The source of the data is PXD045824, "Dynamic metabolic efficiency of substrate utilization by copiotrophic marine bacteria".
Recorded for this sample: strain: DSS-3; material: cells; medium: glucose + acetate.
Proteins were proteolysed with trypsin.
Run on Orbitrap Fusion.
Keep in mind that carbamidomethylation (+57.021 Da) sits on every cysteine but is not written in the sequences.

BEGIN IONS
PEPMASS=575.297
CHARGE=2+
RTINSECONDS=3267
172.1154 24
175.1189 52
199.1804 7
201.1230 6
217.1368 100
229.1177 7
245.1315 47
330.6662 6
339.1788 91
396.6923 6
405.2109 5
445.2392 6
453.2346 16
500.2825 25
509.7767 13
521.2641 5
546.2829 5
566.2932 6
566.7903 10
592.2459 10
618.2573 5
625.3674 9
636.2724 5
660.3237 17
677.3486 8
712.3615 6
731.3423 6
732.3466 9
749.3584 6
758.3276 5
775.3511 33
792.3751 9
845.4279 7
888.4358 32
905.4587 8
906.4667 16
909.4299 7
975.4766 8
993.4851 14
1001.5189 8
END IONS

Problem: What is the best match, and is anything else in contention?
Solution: {"MLIDNTMRR": "high, 99%"}

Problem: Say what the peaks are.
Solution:
175.1189: y1
201.1230: internal ID-CO
217.1368: a2
229.1177: internal ID
245.1315: b2
330.6662: y5-NH3(2+)
339.1788: y5(2+)
396.6923: y6(2+)
453.2346: y7(2+)
509.7767: y8(2+)
546.2829: y4-NH3
566.2932: prec-H2O(2+)
660.3237: y5-NH3
677.3486: y5
775.3511: y6-NH3
792.3751: y6
888.4358: y7-NH3
905.4587: y7
975.4766: b8
1001.5189: y8-NH3

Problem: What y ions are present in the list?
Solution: y1, y5, y6, y7 and y8.

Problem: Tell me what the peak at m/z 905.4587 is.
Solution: The peak at m/z 905.4587 belongs to y7, i.e. the last 7 residues (IDNTMRR), charge 1+.

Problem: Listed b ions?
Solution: b2 and b8.